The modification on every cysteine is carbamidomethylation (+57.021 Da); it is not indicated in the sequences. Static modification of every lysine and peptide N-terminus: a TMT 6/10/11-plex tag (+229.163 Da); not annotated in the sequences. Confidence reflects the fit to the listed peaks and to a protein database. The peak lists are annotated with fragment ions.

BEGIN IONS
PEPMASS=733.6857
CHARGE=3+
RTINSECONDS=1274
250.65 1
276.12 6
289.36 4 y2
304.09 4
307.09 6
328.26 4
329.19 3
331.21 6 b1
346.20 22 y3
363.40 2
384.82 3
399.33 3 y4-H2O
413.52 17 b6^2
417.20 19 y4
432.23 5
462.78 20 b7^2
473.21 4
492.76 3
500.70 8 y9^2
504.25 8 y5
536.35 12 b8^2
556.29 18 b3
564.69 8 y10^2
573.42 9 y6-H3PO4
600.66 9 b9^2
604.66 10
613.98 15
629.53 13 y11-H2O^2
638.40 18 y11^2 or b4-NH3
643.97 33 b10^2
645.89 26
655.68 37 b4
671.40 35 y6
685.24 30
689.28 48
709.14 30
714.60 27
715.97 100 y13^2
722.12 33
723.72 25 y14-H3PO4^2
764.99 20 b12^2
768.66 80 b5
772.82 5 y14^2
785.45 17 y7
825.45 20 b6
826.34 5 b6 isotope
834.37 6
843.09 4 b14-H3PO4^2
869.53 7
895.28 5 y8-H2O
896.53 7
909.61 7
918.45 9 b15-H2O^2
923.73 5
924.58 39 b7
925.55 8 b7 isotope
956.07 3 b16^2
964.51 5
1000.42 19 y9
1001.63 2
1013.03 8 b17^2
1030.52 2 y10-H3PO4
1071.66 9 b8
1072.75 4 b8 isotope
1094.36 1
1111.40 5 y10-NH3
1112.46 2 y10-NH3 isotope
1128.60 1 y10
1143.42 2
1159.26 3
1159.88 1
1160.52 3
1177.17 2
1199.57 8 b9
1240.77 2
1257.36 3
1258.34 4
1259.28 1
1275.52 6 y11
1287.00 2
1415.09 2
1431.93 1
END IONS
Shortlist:
#1 TPQVIGVM[Oxidation]QSQNS[Phospho]SAGNR [favoured]
#2 TPQVIGVM[Oxidation]QSQNSS[Phospho]AGNR [outside chance]
Protein match: Cleavage and polyadenylation specificity factor subunit 4 (CPSF4, O95639)
Location: 218-235
Species: Homo sapiens
Measured neutral mass: 2198.035 Da

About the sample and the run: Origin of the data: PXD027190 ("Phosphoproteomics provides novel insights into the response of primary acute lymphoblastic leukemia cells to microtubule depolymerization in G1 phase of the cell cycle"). Organism: Homo sapiens. Digest: trypsin. Data were collected on Orbitrap Fusion Lumos. Fragment masses are of low resolution, good to about 0.5 m/z.